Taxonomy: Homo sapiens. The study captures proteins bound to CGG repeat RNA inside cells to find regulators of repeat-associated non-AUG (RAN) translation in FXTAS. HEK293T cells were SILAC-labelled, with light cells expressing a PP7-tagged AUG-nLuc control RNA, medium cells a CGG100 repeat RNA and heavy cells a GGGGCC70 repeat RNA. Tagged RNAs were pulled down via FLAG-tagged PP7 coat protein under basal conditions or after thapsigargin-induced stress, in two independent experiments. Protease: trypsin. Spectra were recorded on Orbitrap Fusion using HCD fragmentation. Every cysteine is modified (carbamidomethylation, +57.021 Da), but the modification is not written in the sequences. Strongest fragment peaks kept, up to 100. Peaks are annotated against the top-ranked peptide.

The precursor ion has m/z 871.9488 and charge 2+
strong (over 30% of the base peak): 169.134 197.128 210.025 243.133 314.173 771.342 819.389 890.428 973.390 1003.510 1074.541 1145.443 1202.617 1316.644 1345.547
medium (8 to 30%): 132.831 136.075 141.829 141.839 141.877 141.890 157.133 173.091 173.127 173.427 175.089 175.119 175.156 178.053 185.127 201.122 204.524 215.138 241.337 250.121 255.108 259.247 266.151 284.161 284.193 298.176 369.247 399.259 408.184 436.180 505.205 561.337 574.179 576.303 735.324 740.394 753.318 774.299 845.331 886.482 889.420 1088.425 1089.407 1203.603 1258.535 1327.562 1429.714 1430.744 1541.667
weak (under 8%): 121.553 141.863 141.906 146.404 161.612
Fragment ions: y1+ +R(+10) 185.127; y2+ +V 284.193; y4+ +YE 576.303; y6+ +NE 819.389; y7+ +A 890.428; y8+ +I 1003.510; y9+ +A 1074.541; y10+ +Q 1202.617; y11+ +N 1316.644; y12+ +I 1429.714; b2+ +IE 243.133; b3+ +A 314.173; b7+ 740.394; a2+ 215.138; imm(Y) 136.075
Suggested sequence: IEAINQAIANEYEVR(+10)
ID confidence: high
Mods: a heavy SILAC label on R15
Elemental formula: C69[13C]6H121N17[15N]4O26
Calculated monoisotopic mass: 1741.8874 Da
Error: -2.5 ppm
Intensity explained: 41%
Backbone bonds with an ion: 11 of 14
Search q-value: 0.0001
Species: Homo sapiens
Neutral mass: 1741.883 Da
Stretches of unproven order: I1-E2, N10-E11, Y12-E13